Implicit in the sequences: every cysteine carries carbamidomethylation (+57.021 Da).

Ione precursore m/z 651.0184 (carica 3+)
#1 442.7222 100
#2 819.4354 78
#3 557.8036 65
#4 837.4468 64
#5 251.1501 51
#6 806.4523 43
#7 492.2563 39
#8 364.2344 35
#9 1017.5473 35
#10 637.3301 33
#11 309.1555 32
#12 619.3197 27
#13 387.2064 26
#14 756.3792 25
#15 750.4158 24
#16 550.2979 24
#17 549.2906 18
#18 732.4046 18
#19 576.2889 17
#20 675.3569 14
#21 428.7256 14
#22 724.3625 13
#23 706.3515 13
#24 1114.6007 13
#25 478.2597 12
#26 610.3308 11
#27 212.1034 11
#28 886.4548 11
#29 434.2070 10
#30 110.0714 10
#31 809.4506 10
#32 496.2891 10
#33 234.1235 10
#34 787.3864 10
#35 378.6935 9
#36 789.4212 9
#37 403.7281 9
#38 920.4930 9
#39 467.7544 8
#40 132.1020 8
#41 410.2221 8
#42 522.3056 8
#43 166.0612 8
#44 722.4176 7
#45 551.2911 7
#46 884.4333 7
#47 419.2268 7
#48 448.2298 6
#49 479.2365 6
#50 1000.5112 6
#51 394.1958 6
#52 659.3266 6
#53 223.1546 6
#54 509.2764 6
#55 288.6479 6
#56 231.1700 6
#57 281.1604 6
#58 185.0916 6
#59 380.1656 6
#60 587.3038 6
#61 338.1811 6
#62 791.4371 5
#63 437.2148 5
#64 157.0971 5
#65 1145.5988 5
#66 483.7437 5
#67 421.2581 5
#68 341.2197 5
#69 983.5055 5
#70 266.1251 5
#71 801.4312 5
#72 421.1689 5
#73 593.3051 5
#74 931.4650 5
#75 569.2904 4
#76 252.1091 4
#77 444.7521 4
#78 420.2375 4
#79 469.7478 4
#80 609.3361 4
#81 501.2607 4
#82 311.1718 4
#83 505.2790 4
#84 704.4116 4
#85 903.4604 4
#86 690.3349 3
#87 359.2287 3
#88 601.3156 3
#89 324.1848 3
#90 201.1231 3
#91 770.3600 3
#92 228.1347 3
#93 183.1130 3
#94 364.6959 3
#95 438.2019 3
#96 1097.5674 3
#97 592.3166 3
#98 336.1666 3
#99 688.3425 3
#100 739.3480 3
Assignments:
ion	m/z
imm(H)	110.0714
y1	132.1020
internal SP-CO	157.0971
internal SL-H2O	183.1130
internal SP	185.0916
internal SL	201.1231
internal PN	212.1034
a2	223.1546
internal QV	228.1347
y2	231.1700
b2	251.1501
internal NH	252.1091
internal HQ	266.1251
internal PPN	309.1555
internal NPV	311.1718
y3-H2O	341.2197
y3	359.2287
b3	364.2344
internal NHQ	380.1656
y7++	403.7281
b8-H2O++	410.2221
b8++	419.2268
b4	421.2581
internal HIGE	437.2148
internal PVNH	448.2298
b9++	467.7544
internal VNHQ	479.2365
y4	496.2891
internal PPNPV	505.2790
y9++	509.2764
a5	522.3056
y10-NH3++	549.2906
b5	550.2979
y10++	557.8036
internal PVNHQ	576.2889
y11-H2O++	592.3166
y5-NH3	593.3051
y11++	601.3156
a6	609.3361
y5	610.3308
b6-H2O	619.3197
b6	637.3301
internal PNPVNH	659.3266
internal PVNHQV	675.3569
a7	722.4176
b7-H2O	732.4046
b7	750.4158
y7-NH3	789.4212
y7	806.4523
a8	809.4506
b8-H2O	819.4354
b8	837.4468
y8-NH3	903.4604
y8	920.4930
y9	1017.5473
y10-NH3	1097.5674
y10	1114.6007
b11	1145.5988
Candidates, best first:
#1 IHIGESLSPPNPVNHQVL, 0.99
Chemical formula: C87H139N25O26
Monoisotopic mass: 1950.0323 Da
Matched intensity: 66%
Cleavages seen: 15 of 17
Precursor neutral mass: 1950.033 Da
Residues whose order the peaks leave open: I1-H2, P12-V13

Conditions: Conditions of this sample: run type: standard. Precursor fragmentation: HCD. Material: synthetic peptides.